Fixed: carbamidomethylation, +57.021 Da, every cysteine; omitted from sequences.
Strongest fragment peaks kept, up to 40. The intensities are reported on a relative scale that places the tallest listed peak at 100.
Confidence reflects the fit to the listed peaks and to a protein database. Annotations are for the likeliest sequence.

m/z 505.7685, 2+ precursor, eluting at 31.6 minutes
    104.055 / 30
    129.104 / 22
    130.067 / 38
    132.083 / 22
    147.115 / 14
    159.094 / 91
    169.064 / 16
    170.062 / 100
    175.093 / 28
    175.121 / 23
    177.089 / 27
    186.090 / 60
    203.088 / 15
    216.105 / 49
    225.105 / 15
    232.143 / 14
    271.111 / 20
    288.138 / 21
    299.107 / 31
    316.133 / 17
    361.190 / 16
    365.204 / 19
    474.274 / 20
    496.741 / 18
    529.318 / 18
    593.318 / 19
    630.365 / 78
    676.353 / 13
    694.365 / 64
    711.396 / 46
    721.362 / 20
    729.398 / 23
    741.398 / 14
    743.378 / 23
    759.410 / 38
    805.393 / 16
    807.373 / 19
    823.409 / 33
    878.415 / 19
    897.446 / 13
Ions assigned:
| m/z | ion |
|---|---|
| 147.12 | y1 |
| 897.45 | y8 |
First choice: IGNTTFETK 90%
Modifications: none | Theoretical neutral mass: 1009.5080 Da | Mass error: +14.3 ppm | Explained intensity: 2% | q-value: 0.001 | Protein match: UDP-N-acetylmuramoyl-L-alanyl-D-glutamate--2,6-diaminopimelate ligase (murE, A0AAW9JXV3) | Residues: 142-150 | Precursor neutral mass: 1009.522 Da | Order not fixed by the main ion series: G2-T8

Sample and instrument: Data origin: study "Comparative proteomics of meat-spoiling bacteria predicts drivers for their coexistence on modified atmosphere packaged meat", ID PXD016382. Experimental condition: material: bacterial cells; medium: meat simulation medium; time: exponential growth phase. The sample was digested using trypsin. The measurements used Q Exactive HF-X as the mass spectrometer and HCD for fragmentation.